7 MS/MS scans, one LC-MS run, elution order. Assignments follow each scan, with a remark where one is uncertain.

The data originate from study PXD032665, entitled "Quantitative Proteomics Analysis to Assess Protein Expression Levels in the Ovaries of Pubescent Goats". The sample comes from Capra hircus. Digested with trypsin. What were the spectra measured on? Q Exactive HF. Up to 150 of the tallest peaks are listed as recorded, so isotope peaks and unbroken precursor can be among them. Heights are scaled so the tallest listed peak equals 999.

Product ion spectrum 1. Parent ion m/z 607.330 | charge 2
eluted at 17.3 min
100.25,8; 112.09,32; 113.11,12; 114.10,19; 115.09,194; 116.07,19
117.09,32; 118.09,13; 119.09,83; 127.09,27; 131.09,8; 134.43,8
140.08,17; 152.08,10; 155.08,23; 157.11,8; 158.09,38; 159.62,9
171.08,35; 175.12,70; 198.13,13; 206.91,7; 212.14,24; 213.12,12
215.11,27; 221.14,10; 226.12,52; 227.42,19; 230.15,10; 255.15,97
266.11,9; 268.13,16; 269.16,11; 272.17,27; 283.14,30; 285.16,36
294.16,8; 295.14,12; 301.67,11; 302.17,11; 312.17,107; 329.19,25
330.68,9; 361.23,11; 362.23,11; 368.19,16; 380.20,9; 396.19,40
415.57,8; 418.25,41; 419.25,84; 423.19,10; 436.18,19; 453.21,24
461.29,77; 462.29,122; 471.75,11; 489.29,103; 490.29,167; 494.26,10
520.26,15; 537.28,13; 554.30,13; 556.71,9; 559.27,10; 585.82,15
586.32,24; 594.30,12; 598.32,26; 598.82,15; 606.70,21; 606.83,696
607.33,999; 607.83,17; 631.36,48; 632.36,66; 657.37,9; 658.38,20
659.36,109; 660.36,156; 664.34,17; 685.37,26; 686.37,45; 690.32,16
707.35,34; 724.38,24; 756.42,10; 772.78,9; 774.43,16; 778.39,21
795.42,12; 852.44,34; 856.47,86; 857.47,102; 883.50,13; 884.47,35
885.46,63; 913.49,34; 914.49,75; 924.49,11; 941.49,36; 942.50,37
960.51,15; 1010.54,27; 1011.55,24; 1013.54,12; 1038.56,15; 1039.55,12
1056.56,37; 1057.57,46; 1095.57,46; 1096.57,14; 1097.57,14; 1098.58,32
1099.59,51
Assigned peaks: y1 = 175.12, y2 = 272.17, y5++ = 294.16, y6 = 724.38, y7 = 795.42, b1 = 419.25, b2 = 490.29, b6 = 942.50, b6++ = 471.75, b7 = 1039.55, y1-H2O = 157.11, y1-NH3 = 158.09, y2-NH3 = 255.15, y5-H2O++ = 285.16, y6-NH3 = 707.35, y7-NH3 = 778.39, b6-H2O = 924.49, a2 = 462.29, a7 = 1011.55, p-H2O++ = 598.32, p++ = 607.33, internal HVTD = 453.21, R-NH3 immonium = 112.09, reporter ion = 113.11, reporter ion = 114.10, p-H2O++ isotope = 598.82, p++ isotope = 607.83
Peptide matches:
  [+304.2054]-NAHVTDPR (40%)

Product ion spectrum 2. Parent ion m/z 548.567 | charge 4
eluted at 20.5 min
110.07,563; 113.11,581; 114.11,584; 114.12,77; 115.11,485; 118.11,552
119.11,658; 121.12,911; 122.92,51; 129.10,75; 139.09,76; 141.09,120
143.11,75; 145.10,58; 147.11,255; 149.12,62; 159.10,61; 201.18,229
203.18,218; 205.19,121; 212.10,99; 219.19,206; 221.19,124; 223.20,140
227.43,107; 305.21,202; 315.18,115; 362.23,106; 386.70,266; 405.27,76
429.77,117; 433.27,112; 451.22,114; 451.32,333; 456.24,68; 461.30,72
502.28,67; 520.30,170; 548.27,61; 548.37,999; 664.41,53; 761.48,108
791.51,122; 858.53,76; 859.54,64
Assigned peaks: y1 = 451.32, y4 = 761.48, y5 = 858.53, y5++ = 429.77, b2 = 433.27, b3 = 520.30, b5++ = 386.70, b6++ = 451.22, a2 = 405.27, internal PN = 212.10, H immonium = 110.07, intact tag = 305.21, reporter ion = 113.11, reporter ion = 114.11, reporter ion = 114.12, reporter ion = 115.11, reporter ion = 118.11, reporter ion = 119.11, reporter ion = 121.12, y5 isotope = 859.54
Peptide matches:
  [+304.2054]-GASHDEK[+304.2054]PPNVK[+304.2054] (95%)
PTMs: an iTRAQ 8-plex tag on the N-terminus, an iTRAQ 8-plex tag on K7 and an iTRAQ 8-plex tag on K12

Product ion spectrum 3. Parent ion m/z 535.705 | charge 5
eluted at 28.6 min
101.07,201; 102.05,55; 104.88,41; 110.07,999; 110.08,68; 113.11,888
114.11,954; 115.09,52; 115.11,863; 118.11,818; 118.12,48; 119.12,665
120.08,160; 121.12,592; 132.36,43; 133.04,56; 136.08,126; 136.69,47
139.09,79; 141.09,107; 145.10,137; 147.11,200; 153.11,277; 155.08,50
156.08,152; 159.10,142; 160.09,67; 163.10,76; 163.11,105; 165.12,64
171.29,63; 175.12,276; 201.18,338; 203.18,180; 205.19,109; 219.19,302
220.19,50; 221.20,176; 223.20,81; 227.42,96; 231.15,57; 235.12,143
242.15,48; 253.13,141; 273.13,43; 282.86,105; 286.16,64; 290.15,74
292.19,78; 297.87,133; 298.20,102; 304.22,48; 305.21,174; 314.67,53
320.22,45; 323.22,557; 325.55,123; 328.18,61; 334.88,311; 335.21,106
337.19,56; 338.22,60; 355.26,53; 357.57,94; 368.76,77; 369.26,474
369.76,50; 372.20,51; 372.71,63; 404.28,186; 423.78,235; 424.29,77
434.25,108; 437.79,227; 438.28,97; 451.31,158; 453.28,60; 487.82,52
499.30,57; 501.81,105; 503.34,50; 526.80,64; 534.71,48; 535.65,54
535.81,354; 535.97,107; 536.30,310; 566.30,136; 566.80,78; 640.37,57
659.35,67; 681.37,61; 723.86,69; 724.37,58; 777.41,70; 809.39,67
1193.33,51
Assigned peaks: none
Peptide matches: no reliable match

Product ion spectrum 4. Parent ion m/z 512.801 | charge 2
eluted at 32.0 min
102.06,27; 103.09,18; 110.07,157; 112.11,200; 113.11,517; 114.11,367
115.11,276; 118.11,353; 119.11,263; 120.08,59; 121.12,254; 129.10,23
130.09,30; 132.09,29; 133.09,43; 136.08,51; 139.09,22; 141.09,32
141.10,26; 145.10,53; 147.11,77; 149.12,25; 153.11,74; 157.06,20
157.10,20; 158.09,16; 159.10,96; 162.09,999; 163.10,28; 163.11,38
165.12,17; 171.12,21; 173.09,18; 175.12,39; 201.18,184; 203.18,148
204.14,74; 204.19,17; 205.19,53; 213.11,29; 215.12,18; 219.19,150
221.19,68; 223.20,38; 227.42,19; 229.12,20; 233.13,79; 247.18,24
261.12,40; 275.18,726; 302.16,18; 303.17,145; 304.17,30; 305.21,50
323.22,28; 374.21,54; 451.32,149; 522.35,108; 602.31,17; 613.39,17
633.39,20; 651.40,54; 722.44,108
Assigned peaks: none
Peptide matches: not identified

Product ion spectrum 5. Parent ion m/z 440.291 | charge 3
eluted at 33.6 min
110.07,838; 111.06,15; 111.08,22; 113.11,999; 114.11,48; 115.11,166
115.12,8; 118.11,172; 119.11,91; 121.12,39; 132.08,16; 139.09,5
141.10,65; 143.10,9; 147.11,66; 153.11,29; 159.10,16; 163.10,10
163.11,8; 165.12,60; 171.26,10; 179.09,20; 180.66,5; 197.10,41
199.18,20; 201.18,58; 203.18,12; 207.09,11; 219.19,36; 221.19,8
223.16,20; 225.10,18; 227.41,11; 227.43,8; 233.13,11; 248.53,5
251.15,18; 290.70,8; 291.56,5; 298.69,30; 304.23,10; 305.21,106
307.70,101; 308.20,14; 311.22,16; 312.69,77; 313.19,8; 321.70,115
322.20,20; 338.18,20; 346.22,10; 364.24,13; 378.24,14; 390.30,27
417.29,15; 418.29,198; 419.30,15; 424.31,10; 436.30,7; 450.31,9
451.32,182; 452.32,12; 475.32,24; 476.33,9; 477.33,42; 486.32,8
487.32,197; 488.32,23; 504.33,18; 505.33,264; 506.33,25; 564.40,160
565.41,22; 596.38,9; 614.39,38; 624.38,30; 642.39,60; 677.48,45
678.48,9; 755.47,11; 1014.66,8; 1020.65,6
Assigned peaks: none
Peptide matches: unidentified

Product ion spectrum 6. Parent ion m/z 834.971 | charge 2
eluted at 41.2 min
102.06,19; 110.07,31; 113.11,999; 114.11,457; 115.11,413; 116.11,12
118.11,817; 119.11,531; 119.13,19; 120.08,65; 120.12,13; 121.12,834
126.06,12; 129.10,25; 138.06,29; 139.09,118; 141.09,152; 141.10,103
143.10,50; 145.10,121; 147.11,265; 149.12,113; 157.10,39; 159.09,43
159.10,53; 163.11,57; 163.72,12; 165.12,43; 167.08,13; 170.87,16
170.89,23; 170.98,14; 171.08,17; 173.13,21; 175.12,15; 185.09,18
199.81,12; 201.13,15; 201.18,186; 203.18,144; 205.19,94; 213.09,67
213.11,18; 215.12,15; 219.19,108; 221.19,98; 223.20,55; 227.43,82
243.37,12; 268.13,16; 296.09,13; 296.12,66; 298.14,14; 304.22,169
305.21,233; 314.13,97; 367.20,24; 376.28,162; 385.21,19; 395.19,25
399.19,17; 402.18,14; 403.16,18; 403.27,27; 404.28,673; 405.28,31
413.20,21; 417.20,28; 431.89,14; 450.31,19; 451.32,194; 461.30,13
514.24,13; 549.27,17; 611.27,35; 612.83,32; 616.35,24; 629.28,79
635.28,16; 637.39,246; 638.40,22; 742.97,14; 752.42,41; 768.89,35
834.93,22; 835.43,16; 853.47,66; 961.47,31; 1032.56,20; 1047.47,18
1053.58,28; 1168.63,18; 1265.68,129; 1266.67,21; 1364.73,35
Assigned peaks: y1 = 451.32, y2 = 637.39, y3 = 752.42, y4 = 853.47, y6 = 1053.58, y7 = 1168.63, y8 = 1265.68, b1 = 404.28, b3 = 616.35, b7 = 1032.56, a1 = 376.28, internal PDT-H2O = 296.12, internal PDT = 314.13, internal TDW = 403.16, internal PDTV = 413.20, internal DTVT = 417.20, W immonium = 159.09, intact tag = 305.21, reporter ion = 113.11, reporter ion = 114.11, reporter ion = 115.11, reporter ion = 116.11, reporter ion = 118.11, reporter ion = 119.11, reporter ion = 120.12, reporter ion = 121.12, b1 isotope = 405.28, y2 isotope = 638.40, y8 isotope = 1266.67
Peptide matches:
  [+304.2054]-VPDTVTDWK[+304.2054] (90%)
PTMs: an iTRAQ 8-plex tag on the N-terminus and an iTRAQ 8-plex tag on K9

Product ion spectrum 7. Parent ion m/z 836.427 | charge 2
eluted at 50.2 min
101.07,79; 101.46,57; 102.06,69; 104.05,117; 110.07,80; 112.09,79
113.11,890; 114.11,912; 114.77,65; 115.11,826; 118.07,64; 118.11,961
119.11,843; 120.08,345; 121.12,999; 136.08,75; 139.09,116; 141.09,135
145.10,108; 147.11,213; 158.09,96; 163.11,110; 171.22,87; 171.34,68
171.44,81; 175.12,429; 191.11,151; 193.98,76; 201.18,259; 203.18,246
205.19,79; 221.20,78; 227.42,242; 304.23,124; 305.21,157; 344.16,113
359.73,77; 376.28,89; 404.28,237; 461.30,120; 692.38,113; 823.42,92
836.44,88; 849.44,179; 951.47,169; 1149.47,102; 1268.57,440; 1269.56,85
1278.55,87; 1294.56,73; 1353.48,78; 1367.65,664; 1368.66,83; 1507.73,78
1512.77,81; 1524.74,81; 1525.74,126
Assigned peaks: y1 = 175.12, y6 = 692.38, y7 = 823.42, y8 = 951.47, y11 = 1268.57, b1 = 404.28, b2 = 461.30, b5 = 849.44, y1-NH3 = 158.09, y3-NH3 = 344.16, a1 = 376.28, Q immonium = 101.07, E immonium = 102.06, M immonium = 104.05, R-NH3 immonium = 112.09, intact tag = 305.21, reporter ion = 113.11, reporter ion = 114.11, reporter ion = 115.11, reporter ion = 118.11, reporter ion = 119.11, reporter ion = 121.12
Peptide matches:
  [+304.2054]-VGMEQMFALGER (85%)
PTMs: an iTRAQ 8-plex tag on the N-terminus